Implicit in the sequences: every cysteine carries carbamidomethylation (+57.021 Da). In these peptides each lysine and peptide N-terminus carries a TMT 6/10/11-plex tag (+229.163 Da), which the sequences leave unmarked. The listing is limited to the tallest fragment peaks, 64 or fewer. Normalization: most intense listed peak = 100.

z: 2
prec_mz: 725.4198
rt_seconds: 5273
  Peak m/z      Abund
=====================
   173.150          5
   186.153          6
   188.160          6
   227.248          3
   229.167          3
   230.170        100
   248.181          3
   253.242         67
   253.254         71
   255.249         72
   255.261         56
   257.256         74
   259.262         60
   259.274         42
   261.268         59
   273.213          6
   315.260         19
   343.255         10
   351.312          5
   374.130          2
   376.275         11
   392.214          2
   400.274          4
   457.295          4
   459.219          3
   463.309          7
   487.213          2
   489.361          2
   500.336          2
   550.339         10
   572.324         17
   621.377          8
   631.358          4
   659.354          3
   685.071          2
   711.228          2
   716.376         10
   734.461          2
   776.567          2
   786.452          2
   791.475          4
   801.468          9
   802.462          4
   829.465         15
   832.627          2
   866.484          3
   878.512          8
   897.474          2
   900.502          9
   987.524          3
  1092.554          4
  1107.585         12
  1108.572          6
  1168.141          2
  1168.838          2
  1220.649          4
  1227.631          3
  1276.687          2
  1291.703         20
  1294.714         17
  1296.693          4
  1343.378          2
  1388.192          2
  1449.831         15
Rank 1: IGGDSGLASSK 0.99
Calculated mass: 1448.8241 Da | Intensity explained: 31% | Bond coverage: 10 of 10 | Source protein: Ras-related rab-43-like protein (AM593_08399, A0A3R5TRR7) | Observed mass: 1448.825 Da | Order taken from the database: none
Ions assigned:
- tag ion, 230.170
- a(1), 315.260
- b(4), 572.324
- b(7), 829.465
- parent, 1449.831
- y(10), 1107.585
- y(1), 376.275
- b(1), 343.255
- y(3), 550.339
- b(6), 716.376
- a(7), 801.468
- b(8), 900.502
- y(7), 878.512
- y(4), 621.377
- y(2), 463.309
- y(6), 791.475
- b(2), 400.274
- a(5), 631.358
- b(3), 457.295
- b(5), 659.354
- b(9), 987.524
- y(5), 734.461

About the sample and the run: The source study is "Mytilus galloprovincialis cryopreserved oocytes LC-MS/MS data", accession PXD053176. Organism: Mytilus galloprovincialis. Recorded for this sample: material: oocytes; multiplexed conditions: seawater control, DMSO 1.5 M, ethylene glycol 1.5 M, each cryoprotectant with flash freezing or monitored slow freezing; fraction: 5. The enzyme used for digestion was trypsin. Instrument: LTQ Orbitrap Elite.